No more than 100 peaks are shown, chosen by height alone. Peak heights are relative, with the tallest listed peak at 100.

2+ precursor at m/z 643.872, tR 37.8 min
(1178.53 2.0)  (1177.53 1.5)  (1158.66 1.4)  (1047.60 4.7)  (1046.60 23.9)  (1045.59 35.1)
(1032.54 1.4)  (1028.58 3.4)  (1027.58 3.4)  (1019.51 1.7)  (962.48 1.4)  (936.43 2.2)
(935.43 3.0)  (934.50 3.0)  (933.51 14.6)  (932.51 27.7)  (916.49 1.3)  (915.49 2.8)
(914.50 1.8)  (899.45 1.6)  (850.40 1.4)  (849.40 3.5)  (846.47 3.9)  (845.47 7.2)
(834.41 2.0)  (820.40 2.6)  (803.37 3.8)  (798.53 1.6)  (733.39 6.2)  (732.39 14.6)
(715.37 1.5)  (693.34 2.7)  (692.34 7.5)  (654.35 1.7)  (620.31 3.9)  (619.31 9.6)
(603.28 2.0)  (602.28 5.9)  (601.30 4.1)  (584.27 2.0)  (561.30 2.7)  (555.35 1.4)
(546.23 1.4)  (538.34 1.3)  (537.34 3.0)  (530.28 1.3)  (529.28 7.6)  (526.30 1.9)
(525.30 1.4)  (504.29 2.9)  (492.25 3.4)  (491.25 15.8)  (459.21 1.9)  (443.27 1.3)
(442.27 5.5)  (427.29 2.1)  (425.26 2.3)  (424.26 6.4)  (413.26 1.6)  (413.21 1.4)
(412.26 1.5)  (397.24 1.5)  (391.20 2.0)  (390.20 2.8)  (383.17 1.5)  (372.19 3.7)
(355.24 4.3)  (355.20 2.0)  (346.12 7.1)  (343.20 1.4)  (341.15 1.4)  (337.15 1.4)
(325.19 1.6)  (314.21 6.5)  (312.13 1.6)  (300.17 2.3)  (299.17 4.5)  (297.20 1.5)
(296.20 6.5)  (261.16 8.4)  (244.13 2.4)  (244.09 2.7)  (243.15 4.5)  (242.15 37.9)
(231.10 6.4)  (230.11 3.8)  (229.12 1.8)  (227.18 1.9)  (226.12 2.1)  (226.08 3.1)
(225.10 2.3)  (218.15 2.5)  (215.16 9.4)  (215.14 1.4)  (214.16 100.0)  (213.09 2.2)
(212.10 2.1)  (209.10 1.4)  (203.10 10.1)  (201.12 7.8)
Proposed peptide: [Carbamidomethyl]-AIISLLQTENK 70%; else something unlisted 30%
Measured neutral mass: 1285.729 Da
Ions assigned: 201.12 is internal IS | 203.10 is internal TE-CO | 212.10 is internal QT-H2O | 213.09 is internal TE-H2O | 214.16 is a2 | 215.16 is a2 isotope | 226.08 is internal EN-H2O | 227.18 is internal II | 230.11 is internal QT | 231.10 is internal TE | 242.15 is b2 | 243.15 is b2 isotope | 244.09 is internal EN | 244.13 is y2-NH3 | 261.16 is y2 | 296.20 is internal IIS-H2O | 297.20 is internal IIS-H2O isotope | 314.21 is internal IIS | 325.19 is internal LQT-H2O | 343.20 is internal LQT | 355.24 is b3 | 372.19 is y3-H2O | 390.20 is y3 | 424.26 is b4-H2O | 425.26 is b4-H2O isotope | 427.29 is internal IISL | 442.27 is b4 | 491.25 is y4 | 492.25 is y4 isotope | 537.34 is b5-H2O | 538.34 is b5-H2O isotope | 555.35 is b5 | 601.30 is y5-H2O | 602.28 is y5-NH3 | 603.28 is y5-NH3 isotope | 619.31 is y5 | 620.31 is y5 isotope | 715.37 is y6-NH3 | 732.39 is y6 | 733.39 is y6 isotope | 845.47 is y7 | 846.47 is y7 isotope | 914.50 is y8-H2O | 932.51 is y8 | 933.51 is y8 isotope | 1027.58 is y9-H2O | 1028.58 is y9-H2O isotope | 1045.59 is y9 | 1046.60 is y9 isotope | 1047.60 is y9 2nd isotope

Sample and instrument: The analysed material came from Galleria mellonella. Saliva diluted in Tris-Cl/NaCl/DTT/glycerol buffer; tryptic peptides separated on Easy-nLC 1000 with PepMap C18 (15 cm), 60 min gradient; Q Exactive HF, data-dependent top-15 HCD, positive mode; Sequest/Proteome Discoverer search. The sample: material: saliva; time: larva; medium: beeswax. The peptides result from digestion with trypsin. The spectra were recorded on Q Exactive HF.